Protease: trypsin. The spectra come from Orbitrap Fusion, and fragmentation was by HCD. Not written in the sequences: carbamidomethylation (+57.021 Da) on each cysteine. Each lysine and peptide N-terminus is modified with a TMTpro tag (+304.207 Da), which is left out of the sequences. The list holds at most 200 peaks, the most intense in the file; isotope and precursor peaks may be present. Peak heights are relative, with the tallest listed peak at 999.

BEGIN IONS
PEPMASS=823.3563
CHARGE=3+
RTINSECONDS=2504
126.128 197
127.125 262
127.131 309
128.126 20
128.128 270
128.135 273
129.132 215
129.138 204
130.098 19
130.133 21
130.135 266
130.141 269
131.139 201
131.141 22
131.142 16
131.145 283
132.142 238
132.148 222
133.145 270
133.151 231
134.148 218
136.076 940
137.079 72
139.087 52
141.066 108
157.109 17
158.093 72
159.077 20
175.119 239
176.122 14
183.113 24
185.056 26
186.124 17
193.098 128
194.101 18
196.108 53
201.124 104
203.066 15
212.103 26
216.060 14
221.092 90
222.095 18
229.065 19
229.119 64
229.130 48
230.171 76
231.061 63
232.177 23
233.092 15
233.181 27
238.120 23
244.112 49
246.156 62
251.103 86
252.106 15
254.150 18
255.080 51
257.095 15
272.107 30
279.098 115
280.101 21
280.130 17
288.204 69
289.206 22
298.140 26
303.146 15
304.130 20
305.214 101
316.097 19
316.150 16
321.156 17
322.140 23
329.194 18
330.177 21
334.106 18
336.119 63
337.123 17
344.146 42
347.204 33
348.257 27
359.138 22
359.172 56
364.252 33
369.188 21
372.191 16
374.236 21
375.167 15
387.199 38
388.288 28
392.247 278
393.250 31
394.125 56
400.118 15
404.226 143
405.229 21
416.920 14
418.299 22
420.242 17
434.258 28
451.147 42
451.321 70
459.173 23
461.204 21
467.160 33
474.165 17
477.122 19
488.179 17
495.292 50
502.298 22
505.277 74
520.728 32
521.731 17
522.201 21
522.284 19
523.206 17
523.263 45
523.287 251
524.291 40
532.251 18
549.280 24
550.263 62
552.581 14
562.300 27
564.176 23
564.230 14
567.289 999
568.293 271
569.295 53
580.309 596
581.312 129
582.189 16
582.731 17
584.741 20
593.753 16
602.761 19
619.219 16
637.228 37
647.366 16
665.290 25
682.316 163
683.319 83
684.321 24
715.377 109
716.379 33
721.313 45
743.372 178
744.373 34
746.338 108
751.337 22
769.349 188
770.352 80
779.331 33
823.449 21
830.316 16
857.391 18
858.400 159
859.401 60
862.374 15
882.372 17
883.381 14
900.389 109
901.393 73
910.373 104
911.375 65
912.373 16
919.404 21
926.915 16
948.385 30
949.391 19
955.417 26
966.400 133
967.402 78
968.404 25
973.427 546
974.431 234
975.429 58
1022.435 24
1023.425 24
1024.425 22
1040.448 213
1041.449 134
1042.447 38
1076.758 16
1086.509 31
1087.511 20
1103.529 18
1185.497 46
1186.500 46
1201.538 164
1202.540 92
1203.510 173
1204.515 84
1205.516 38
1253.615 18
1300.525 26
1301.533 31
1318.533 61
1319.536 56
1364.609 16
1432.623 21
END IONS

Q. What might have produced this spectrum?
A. SMGYDDLDYGM[Oxidation]MSDYGTAR
Posterior probability: 90%
Other candidates: -

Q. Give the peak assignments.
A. 175.12 y1, 246.16 y2, 347.20 y3, 404.23 y4, 567.29 y5, 682.32 y6, 769.35 y7, 900.39 y8, 392.25 b1, 523.29 b2, 580.31 b3, 743.37 b4, 858.40 b5, 973.43 b6, 1086.51 b7, 1201.54 b8, 1364.61 b9, 157.11 y1-H2O, 158.09 y1-NH3, 229.13 y2-NH3, 329.19 y3-H2O, 330.18 y3-NH3, 387.20 y4-NH3, 549.28 y5-H2O, 550.26 y5-NH3, 665.29 y6-NH3, 751.34 y7-H2O, 882.37 y8-H2O, 1040.45 y10-CH4SO, 1203.51 y11-CH4SO, 1318.53 y12-CH4SO, 505.28 b2-H2O, 562.30 b3-H2O, 955.42 b6-H2O, 364.25 a1, 495.29 a2, 715.38 a4, 141.07 int. GT-H2O, 159.08 int. GT, 185.06 int. SD-H2O, 193.10 int. GY-CO, 201.12 int. DL-CO, 203.07 int. SD, 221.09 int. GY, 229.12 int. DL, 231.06 int. DD, 251.10 int. YD-CO, 279.10 int. YD, 304.13 int. YGT-H2O, 316.10 int. MSD-H2O, 322.14 int. YGT, 334.11 int. MSD, 336.12 int. GYD, 344.15 int. DDL, 394.13 int. YDD, 451.15 int. GYDD, 459.17 int. DDLD, 467.16 int. MGYD, 136.08 imm. Y, 305.21 intact tag, 126.13 reporter ion, 127.13 reporter ion, 127.13 reporter ion, 128.13 reporter ion, 128.13 reporter ion, 128.14 reporter ion, 129.13 reporter ion, 129.14 reporter ion, 130.13 reporter ion, 130.14 reporter ion, 130.14 reporter ion, 131.14 reporter ion, 131.14 reporter ion, 131.14 reporter ion, 131.15 reporter ion, 132.14 reporter ion, 132.15 reporter ion, 133.15 reporter ion, 133.15 reporter ion, 134.15 reporter ion, 137.08 imm. Y M+1, 176.12 y1 M+1, 194.10 int. GY-CO M+1, 222.10 int. GY M+1, 252.11 int. YD-CO M+1, 280.10 int. YD M+1, 337.12 int. GYD M+1, 393.25 b1 M+1, 405.23 y4 M+1, 524.29 b2 M+1, 568.29 y5 M+1, 569.30 y5 M+2, 581.31 b3 M+1, 683.32 y6 M+1, 684.32 y6 M+2, 716.38 a4 M+1, 744.37 b4 M+1, 770.35 y7 M+1, 859.40 b5 M+1, 883.38 y8-H2O M+1, 901.39 y8 M+1, 974.43 b6 M+1, 975.43 b6 M+2, 1041.45 y10-CH4SO M+1, 1042.45 y10-CH4SO M+2, 1087.51 b7 M+1, 1202.54 b8 M+1, 1204.52 y11-CH4SO M+1, 1205.52 y11-CH4SO M+2, 1319.54 y12-CH4SO M+1